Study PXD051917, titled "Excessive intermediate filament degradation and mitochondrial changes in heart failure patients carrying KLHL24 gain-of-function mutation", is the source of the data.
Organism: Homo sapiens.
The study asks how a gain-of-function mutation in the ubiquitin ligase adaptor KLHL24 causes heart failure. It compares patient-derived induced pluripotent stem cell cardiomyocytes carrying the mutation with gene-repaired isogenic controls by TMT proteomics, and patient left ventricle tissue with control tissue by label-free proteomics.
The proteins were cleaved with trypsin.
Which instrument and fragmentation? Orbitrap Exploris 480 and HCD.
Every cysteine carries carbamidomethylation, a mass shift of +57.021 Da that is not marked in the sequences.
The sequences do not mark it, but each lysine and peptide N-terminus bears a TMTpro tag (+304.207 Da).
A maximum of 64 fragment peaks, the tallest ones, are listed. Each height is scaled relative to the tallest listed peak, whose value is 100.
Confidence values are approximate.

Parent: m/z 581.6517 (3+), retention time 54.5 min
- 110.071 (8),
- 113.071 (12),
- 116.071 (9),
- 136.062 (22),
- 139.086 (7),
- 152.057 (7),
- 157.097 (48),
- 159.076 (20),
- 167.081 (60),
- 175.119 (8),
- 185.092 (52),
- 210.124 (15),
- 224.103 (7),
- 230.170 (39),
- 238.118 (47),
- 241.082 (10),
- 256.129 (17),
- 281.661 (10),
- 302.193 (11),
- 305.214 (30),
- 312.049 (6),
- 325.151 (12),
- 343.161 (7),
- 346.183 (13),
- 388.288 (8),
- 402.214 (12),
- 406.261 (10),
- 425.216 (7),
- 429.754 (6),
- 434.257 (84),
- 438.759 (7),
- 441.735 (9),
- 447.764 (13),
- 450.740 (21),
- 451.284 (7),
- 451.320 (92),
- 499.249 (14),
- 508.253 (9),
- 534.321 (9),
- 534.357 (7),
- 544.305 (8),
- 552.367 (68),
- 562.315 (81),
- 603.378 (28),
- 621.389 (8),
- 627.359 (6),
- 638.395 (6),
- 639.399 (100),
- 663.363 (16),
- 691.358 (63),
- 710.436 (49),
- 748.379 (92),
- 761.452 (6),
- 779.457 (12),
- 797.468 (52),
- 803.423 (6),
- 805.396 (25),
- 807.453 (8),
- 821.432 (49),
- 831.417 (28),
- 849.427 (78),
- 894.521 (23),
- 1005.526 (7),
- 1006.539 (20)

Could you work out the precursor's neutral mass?
Evaluating 3 × (m/z − 1.00728) gives 1741.933 Da.

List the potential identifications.
1. EQEGTPSASTK | confident

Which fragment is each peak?
639.399 (y3) | 748.379 (b4) | 451.320 (y1) | 434.257 (b1) | 562.315 (b2) | 849.427 (b5) | 552.367 (y2) | 691.358 (b3) | 167.081 (int PS-H2O) | 185.092 (int PS) | 797.468 (y5) | 821.432 (a5) | 710.436 (y4) | 157.097 (int PS-CO) | 238.118 (int GTP-H2O) | 305.214 (cleaved tag) | 831.417 (b5-H2O) | 894.521 (y6) | 159.076 (int GT) | 256.129 (int GTP) | 663.363 (a3) | 447.764 (y6++) | 779.457 (y5-H2O) | 406.261 (a1) | 534.321 (a2) | 544.305 (b2-H2O) | 621.389 (y3-H2O) | 534.357 (y2-H2O) | 343.161 (int GTPS) | 438.759 (y6-H2O++)